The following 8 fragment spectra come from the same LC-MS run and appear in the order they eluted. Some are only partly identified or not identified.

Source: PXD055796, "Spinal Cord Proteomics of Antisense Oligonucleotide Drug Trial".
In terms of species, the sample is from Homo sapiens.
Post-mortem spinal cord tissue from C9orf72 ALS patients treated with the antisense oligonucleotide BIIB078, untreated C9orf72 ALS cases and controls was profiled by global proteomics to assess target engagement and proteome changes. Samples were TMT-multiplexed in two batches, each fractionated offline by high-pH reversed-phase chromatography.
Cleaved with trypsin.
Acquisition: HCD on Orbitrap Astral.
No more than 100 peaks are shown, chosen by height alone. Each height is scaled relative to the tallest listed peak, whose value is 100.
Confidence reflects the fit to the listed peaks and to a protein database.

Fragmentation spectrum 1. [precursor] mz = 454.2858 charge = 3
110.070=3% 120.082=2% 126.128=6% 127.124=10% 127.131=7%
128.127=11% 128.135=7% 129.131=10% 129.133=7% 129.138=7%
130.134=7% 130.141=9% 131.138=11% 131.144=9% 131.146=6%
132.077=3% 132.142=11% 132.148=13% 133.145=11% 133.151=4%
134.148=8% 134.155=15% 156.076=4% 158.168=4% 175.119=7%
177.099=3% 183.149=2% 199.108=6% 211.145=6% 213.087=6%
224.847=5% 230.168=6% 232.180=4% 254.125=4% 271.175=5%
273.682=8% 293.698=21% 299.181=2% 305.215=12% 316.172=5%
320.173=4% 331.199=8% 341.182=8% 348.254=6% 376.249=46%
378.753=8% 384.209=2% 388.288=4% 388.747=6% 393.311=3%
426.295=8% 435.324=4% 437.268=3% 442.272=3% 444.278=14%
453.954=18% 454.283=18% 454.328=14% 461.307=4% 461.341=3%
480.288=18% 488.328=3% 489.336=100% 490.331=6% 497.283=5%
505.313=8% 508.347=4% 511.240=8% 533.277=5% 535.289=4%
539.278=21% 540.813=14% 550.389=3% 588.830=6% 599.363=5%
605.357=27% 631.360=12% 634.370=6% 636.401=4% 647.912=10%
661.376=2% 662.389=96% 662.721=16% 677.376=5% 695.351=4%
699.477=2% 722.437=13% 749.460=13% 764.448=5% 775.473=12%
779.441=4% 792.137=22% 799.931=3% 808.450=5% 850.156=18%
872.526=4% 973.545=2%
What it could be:
  (tmtpro)-ALPLGN(-nh3)GK(tmtpro), probability 75%
Assignments: 126.128 is reporter, 127.124 is reporter, 127.131 is reporter, 128.127 is reporter, 128.135 is reporter, 129.131 is reporter, 129.133 is reporter, 129.138 is reporter, 130.134 is reporter, 130.141 is reporter, 131.138 is reporter, 131.144 is reporter, 131.146 is reporter, 132.142 is reporter, 132.148 is reporter, 133.145 is reporter, 133.151 is reporter, 134.148 is reporter, 134.155 is reporter, 183.149 is int(LP-CO), 211.145 is int(LP), 305.215 is tag ion, 348.254 is a1, 376.249 is b1, 461.341 is a2, 489.336 is b2, 508.347 is y2, 605.357 is y3, 662.389 is y4, 699.477 is b4, 775.473 is y5, 872.526 is y6

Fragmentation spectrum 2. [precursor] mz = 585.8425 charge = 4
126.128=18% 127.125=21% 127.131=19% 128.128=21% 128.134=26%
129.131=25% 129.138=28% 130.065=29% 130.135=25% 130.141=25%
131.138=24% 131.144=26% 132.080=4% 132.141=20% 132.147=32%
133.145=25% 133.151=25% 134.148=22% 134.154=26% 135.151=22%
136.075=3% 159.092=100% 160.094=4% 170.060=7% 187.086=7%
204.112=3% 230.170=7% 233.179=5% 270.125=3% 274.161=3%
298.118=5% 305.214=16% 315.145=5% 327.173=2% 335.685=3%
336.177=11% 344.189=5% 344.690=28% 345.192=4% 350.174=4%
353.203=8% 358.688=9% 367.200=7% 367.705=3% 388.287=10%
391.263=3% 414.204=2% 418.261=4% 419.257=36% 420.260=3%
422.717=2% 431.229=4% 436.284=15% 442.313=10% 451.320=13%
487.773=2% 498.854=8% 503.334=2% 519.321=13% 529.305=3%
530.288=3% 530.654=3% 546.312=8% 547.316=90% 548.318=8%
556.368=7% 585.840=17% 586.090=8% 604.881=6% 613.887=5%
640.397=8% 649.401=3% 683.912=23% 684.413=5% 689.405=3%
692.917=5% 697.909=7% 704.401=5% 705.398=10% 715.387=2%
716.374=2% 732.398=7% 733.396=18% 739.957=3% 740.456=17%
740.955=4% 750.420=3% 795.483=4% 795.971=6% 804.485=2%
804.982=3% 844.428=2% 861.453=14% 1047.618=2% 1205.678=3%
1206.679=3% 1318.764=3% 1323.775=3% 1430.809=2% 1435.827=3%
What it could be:
  (tmtpro)-NQWQLSAD(-h2o)DLK(tmtpro)K(tmtpro), probability 35%
  (tmtpro)-NQWQLS(-h2o)ADDLK(tmtpro)K(tmtpro), probability 25%
  (tmtpro)-NQWQLSADD(-h2o)LK(tmtpro)K(tmtpro), probability 25%
These differ only in where the modification sits.
Assignments, taking the likeliest candidate: 126.128 is reporter, 127.125 is reporter, 127.131 is reporter, 128.128 is reporter, 128.134 is reporter, 129.131 is reporter, 129.138 is reporter, 130.135 is reporter, 130.141 is reporter, 131.138 is reporter, 131.144 is reporter, 132.141 is reporter, 132.147 is reporter, 133.145 is reporter, 133.151 is reporter, 134.148 is reporter, 134.154 is reporter, 135.151 is reporter, 159.092 is immonium W, 160.094 is immonium W iso1, 305.214 is tag ion, 315.145 is int(QW), 391.263 is a1, 419.257 is b1, 420.260 is b1 iso1, 442.313 is y2(2+), 451.320 is y1, 498.854 is y3(2+), 519.321 is a2, 529.305 is b2-H2O, 530.288 is b2-NH3, 547.316 is b2, 548.318 is b2 iso1, 556.368 is y4(2+), 585.840 is precursor(4+), 586.090 is precursor(4+) iso1, 604.881 is y5(2+), 640.397 is y6(2+), 683.912 is y7(2+), 684.413 is y7(2+) iso1, 705.398 is a3, 715.387 is b3-H2O, 716.374 is b3-NH3, 733.396 is b3, 740.456 is y8(2+), 740.955 is y8(2+) iso1, 795.483 is y9-H2O(2+), 795.971 is y9-NH3(2+), 804.485 is y9(2+), 804.982 is y9(2+) iso1, 844.428 is b4-NH3, 861.453 is b4

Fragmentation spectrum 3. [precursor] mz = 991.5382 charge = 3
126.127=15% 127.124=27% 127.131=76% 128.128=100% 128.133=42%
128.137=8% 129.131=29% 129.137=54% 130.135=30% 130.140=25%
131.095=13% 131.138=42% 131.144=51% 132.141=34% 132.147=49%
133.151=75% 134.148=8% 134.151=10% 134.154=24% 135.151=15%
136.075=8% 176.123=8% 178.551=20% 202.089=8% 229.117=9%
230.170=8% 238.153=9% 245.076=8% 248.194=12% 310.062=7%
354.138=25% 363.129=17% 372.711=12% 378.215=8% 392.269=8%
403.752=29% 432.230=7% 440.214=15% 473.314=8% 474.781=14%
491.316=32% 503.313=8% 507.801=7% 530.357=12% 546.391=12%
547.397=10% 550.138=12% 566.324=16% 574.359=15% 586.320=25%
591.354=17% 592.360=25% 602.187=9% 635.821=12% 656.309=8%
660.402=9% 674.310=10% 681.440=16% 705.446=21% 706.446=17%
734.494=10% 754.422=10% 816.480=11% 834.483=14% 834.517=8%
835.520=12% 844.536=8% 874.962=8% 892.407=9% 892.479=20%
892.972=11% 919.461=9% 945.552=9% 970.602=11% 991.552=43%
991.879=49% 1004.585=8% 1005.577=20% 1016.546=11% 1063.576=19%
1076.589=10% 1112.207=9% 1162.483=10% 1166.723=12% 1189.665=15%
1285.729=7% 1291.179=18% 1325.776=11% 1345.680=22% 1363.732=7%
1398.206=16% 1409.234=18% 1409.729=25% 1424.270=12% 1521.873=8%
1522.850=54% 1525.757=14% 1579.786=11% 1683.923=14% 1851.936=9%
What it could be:
  (tmtpro)-SVTLEQNLTC(cam)PGSDLK(tmtpro)PFTTR, probability 99%
Formula: C117[13C]14H216N30[15N]4O41S
Monoisotopic mass: 2971.5934 Da
Mass error: -0.2 ppm
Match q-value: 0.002
Assignments: 126.127 is reporter, 127.124 is reporter, 127.131 is reporter, 128.128 is reporter, 128.133 is reporter, 128.137 is reporter, 129.131 is reporter, 129.137 is reporter, 130.135 is reporter, 130.140 is reporter, 131.138 is reporter, 131.144 is reporter, 132.141 is reporter, 132.147 is reporter, 133.151 is reporter, 134.148 is reporter, 134.151 is reporter, 134.154 is reporter, 135.151 is reporter, 491.316 is b2, 574.359 is b3-H2O, 592.360 is b3, 705.446 is b4, 706.446 is b4 iso1, 816.480 is b5-H2O, 834.483 is b5, 892.479 is y13(2+), 1076.589 is b7, 1166.723 is y7, 1189.665 is b8, 1291.179 is y20(2+), 1522.850 is y11

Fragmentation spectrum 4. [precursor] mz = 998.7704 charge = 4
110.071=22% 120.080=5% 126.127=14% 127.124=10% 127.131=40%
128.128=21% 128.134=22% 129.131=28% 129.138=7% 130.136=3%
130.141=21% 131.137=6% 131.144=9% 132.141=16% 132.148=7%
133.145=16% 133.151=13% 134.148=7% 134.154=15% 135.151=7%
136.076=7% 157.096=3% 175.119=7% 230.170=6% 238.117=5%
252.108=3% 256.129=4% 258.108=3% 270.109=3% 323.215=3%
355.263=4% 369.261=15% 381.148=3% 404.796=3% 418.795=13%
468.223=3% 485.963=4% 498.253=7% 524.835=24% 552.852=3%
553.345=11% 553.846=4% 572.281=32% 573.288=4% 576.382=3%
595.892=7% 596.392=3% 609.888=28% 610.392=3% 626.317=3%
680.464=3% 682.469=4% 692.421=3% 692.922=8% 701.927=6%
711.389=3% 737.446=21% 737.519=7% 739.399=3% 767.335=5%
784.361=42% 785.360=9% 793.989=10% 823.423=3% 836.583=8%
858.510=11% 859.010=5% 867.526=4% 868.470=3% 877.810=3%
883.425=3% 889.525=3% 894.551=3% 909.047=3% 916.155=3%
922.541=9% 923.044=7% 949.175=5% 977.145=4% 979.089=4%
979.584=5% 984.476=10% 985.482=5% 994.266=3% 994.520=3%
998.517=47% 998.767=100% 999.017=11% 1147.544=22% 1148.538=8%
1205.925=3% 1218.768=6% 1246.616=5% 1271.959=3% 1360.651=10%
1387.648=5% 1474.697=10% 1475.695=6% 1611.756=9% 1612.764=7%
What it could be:
  (tmtpro)-K(tmtpro)VPDGLPSALEQLYMEHNNVYTVPDSYFR via the M+1 peak, probability 99%
Formula: C169[13C]14H278N40[15N]4O53S
Monoisotopic mass: 3990.0483 Da
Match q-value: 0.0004
Assignments: 110.071 is immonium H, 120.080 is immonium F, 126.127 is reporter, 127.124 is reporter, 127.131 is reporter, 128.128 is reporter, 128.134 is reporter, 129.131 is reporter, 129.138 is reporter, 130.136 is reporter, 130.141 is reporter, 131.137 is reporter, 131.144 is reporter, 132.141 is reporter, 132.148 is reporter, 133.145 is reporter, 133.151 is reporter, 134.148 is reporter, 134.154 is reporter, 135.151 is reporter, 136.076 is immonium Y, 175.119 is y1, 238.117 is int(PSA-H2O), 252.108 is int(HN), 256.129 is int(PSA), 258.108 is int(EQ), 270.109 is int(PDG), 369.261 is b1(2+), 381.148 is int(EHN), 418.795 is b2(2+), 468.223 is y3-NH3, 498.253 is int(PSALE), 524.835 is b4(2+), 553.345 is b5(2+), 553.846 is b5(2+) iso1, 572.281 is y4, 573.288 is y4 iso1, 609.888 is b6(2+), 610.392 is b6(2+) iso1, 626.317 is int(PSALEQ), 692.922 is b8-H2O(2+), 701.927 is b8(2+), 737.446 is b9(2+), 737.519 is b1, 767.335 is y6-NH3, 784.361 is y6, 785.360 is y6 iso1, 793.989 is b10(2+), 836.583 is b2, 858.510 is b11(2+), 859.010 is b11(2+) iso1, 877.810 is b18(3+), 883.425 is y7, 922.541 is b12(2+), 923.044 is b12(2+) iso1, 979.089 is b13(2+), 979.584 is b13(2+) iso1, 984.476 is y8, 985.482 is y8 iso1, 994.266 is precursor-NH3(4+), 994.520 is precursor-NH3(4+) iso1, 998.517 is precursor(4+), 998.767 is precursor(4+) iso1, 999.017 is precursor(4+) iso2, 1147.544 is y9, 1148.538 is y9 iso1, 1218.768 is b6, 1246.616 is y10, 1360.651 is y11, 1474.697 is y12, 1475.695 is y12 iso1, 1611.756 is y13, 1612.764 is y13 iso1

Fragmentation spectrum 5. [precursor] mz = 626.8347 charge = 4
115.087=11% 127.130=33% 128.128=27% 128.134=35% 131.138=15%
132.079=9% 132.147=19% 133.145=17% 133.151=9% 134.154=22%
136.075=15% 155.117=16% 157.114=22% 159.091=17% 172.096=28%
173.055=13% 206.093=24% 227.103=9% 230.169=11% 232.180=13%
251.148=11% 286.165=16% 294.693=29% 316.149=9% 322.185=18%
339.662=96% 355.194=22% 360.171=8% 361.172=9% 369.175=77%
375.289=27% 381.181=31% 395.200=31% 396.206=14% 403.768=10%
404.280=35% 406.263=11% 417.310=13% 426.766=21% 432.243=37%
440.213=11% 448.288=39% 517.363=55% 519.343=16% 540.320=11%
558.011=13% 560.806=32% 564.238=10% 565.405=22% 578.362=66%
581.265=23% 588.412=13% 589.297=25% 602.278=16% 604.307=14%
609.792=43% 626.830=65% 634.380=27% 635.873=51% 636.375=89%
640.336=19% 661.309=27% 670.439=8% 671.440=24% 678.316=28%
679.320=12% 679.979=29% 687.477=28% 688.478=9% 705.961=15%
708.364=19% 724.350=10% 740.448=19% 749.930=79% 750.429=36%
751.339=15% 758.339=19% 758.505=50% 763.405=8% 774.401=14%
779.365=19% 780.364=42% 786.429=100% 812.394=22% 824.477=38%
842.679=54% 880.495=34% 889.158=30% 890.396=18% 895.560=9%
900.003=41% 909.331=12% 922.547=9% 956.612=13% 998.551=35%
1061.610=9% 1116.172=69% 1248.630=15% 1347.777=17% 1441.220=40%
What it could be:
  (tmtpro)-LLGVAHLFDLDPETPAN(deam)GYR via the M+1 peak, probability 35%
Assignments: 127.130 is reporter, 128.128 is reporter, 128.134 is reporter, 131.138 is reporter, 132.147 is reporter, 133.145 is reporter, 133.151 is reporter, 134.154 is reporter, 136.075 is immonium Y, 322.185 is int(AHL), 339.662 is y6(2+), 381.181 is y7-H2O(2+), 395.200 is y3, 396.206 is y3 iso1, 448.288 is b6(2+), 564.238 is y5-NH3, 578.362 is b8(2+), 581.265 is y5, 635.873 is b9(2+), 636.375 is b9(2+) iso1, 678.316 is y6, 679.320 is y6 iso1, 687.477 is b4, 688.478 is b4 iso1, 749.930 is b11(2+), 750.429 is b11(2+) iso1, 758.505 is b5, 779.365 is y7, 780.364 is y7 iso1, 890.396 is y8-H2O, 895.560 is b6

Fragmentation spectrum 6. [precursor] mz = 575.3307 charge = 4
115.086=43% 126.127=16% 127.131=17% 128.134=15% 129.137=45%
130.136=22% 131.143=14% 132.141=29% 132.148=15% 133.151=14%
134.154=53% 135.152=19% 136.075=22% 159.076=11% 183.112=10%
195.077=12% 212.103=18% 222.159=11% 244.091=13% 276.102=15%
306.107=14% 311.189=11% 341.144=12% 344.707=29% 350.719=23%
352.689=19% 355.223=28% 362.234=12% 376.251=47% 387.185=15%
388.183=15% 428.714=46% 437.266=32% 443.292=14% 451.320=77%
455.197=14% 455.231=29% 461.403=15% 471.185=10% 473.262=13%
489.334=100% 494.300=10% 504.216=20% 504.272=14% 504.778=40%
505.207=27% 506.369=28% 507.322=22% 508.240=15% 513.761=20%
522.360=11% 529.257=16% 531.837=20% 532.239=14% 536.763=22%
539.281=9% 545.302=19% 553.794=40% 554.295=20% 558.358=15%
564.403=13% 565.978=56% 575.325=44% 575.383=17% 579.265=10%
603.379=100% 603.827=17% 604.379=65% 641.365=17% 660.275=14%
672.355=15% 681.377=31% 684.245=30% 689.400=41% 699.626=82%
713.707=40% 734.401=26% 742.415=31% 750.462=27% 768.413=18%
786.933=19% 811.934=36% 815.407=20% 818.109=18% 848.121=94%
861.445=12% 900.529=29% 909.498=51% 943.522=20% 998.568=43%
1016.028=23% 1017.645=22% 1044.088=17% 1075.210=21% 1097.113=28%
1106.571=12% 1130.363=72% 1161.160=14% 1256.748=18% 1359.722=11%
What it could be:
  (tmtpro)-ALNPQDYVATVADALK(tmtpro) via the M+1 peak, probability 99%
Formula: C91[13C]14H171N21[15N]4O31
Monoisotopic mass: 2296.2924 Da
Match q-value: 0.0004
Assignments: 126.127 is reporter, 127.131 is reporter, 128.134 is reporter, 129.137 is reporter, 130.136 is reporter, 131.143 is reporter, 132.141 is reporter, 132.148 is reporter, 133.151 is reporter, 134.154 is reporter, 135.152 is reporter, 136.075 is immonium Y, 376.251 is b1, 451.320 is y1, 489.334 is b2, 564.403 is y2, 603.379 is b3, 604.379 is b3 iso1, 750.462 is y4, 943.522 is b6, 1106.571 is b7, 1359.722 is b10-H2O

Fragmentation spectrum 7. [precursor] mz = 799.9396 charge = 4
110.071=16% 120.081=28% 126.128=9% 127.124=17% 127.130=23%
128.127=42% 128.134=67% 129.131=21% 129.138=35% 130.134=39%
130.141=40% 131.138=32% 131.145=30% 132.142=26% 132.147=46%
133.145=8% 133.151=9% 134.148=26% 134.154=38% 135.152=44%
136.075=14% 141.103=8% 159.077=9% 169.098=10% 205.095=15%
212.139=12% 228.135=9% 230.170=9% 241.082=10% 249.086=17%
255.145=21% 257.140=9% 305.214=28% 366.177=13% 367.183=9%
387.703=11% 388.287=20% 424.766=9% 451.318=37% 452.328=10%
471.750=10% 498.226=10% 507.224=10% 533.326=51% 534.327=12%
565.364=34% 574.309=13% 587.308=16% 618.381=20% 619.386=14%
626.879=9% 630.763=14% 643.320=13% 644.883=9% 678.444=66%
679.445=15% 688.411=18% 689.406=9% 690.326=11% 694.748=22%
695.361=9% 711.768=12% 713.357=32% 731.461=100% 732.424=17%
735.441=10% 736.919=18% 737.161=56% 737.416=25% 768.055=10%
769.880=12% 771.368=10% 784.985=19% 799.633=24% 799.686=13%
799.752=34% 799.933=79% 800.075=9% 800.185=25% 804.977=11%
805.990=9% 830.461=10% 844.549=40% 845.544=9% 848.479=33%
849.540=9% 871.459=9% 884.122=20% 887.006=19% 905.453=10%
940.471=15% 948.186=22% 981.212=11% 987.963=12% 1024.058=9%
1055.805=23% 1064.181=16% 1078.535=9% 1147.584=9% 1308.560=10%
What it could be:
  (tmtpro)-ALEIIPRQLC(cam)DN(deam)AGFDATNILNK(tmtpro) via the M+1 peak, probability 65%
  (tmtpro)-ALEIIPRQ(deam)LC(cam)DNAGFDATNILNK(tmtpro) via the M+1 peak, probability 15%
Assignments, taking the likeliest candidate: 120.081 is immonium F, 126.128 is reporter, 127.124 is reporter, 127.130 is reporter, 128.127 is reporter, 128.134 is reporter, 129.131 is reporter, 129.138 is reporter, 130.134 is reporter, 130.141 is reporter, 131.138 is reporter, 131.145 is reporter, 132.142 is reporter, 132.147 is reporter, 133.145 is reporter, 133.151 is reporter, 134.148 is reporter, 134.154 is reporter, 135.152 is reporter, 305.214 is tag ion, 451.318 is y1, 565.364 is y2, 618.381 is b3, 619.386 is b3 iso1, 678.444 is y3, 679.445 is y3 iso1, 731.461 is b4, 799.686 is precursor(4+), 799.933 is precursor(4+) iso1, 800.185 is precursor(4+) iso2, 844.549 is b5

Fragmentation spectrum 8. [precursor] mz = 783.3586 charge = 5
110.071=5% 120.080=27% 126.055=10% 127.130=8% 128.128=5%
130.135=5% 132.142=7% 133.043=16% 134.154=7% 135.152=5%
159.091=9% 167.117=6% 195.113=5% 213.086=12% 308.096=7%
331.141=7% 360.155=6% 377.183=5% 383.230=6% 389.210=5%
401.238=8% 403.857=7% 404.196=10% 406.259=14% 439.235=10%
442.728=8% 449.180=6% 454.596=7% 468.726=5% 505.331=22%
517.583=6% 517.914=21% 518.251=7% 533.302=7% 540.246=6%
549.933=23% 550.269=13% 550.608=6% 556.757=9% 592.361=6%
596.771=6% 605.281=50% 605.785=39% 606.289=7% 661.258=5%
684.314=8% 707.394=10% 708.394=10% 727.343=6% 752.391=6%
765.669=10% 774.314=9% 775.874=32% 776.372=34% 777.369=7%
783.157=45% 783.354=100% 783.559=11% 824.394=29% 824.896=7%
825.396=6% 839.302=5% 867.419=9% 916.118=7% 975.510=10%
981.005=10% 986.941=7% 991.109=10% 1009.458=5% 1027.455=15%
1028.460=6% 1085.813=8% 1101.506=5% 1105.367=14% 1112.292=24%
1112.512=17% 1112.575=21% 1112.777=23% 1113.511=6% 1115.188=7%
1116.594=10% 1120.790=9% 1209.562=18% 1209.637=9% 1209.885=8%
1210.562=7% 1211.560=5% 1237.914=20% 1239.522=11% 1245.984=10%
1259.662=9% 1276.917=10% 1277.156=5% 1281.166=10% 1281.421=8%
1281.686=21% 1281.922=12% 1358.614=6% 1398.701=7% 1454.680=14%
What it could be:
  (tmtpro)-TVSDC(cam)C(cam)PDFWDFC(cam)LGVPPPFPPIQGC(cam)MHGGR via the M+2 peak, probability 90%
Formula: C167[13C]7H253N43[15N]2O48S5
Monoisotopic mass: 3909.7519 Da
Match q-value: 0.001
Assignments: 110.071 is immonium H, 120.080 is immonium F, 127.130 is reporter, 128.128 is reporter, 130.135 is reporter, 132.142 is reporter, 133.043 is immonium C(cam), 134.154 is reporter, 135.152 is reporter, 159.091 is immonium W, 331.141 is int(C(cam)LG), 360.155 is int(PDF), 403.857 is y11(3+), 406.259 is b1, 439.235 is int(PPPF), 449.180 is int(DFW), 505.331 is b2, 517.583 is y14(3+), 517.914 is y14(3+) iso1, 518.251 is y14(3+) iso2, 549.933 is y15(3+), 550.269 is y15(3+) iso1, 550.608 is y15(3+) iso2, 556.757 is y10(2+), 592.361 is b3, 596.771 is y11-NH3(2+), 605.281 is y11(2+), 605.785 is y11(2+) iso1, 606.289 is y11(2+) iso2, 661.258 is int(PDFWD), 707.394 is b4, 708.394 is b4 iso1, 727.343 is y13(2+), 774.314 is y7, 775.874 is y14(2+), 776.372 is y14(2+) iso1, 824.394 is y15(2+), 824.896 is y15(2+) iso1, 825.396 is y15(2+) iso2, 867.419 is b5, 1009.458 is b6-H2O, 1027.455 is b6, 1028.460 is b6 iso1, 1112.512 is y10, 1113.511 is y10 iso1, 1209.562 is y11, 1210.562 is y11 iso1, 1211.560 is y11 iso2, 1239.522 is b8